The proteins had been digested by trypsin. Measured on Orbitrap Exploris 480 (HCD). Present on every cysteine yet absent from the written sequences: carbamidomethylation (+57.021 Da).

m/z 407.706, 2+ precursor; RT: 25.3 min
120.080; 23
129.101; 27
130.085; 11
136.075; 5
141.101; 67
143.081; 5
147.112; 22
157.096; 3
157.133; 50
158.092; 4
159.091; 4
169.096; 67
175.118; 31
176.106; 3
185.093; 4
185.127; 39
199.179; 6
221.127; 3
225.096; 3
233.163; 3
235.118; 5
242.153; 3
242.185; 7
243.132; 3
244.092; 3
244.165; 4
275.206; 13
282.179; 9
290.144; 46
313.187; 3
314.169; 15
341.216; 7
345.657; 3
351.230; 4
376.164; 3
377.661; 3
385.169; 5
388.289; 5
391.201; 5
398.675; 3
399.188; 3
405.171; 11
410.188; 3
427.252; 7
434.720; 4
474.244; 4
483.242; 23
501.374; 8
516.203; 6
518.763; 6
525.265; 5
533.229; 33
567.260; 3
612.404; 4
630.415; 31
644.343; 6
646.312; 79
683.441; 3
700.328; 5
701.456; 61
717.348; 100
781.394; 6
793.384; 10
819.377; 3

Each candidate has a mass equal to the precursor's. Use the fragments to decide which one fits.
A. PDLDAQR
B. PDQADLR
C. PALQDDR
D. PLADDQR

Answer: C

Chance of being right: 99%
Ions assigned:
141.101  a2
157.133  internal-AL-CO
158.092  y1-NH3
169.096  b2
175.118  y1
185.127  internal-AL
244.092  internal-QD
282.179  b3
290.144  y2
313.187  internal-ALQ
399.188  precursor-NH3++
405.171  y3
516.203  y4-NH3
525.265  b5
533.229  y4
646.312  y5
700.328  y6-NH3
717.348  y6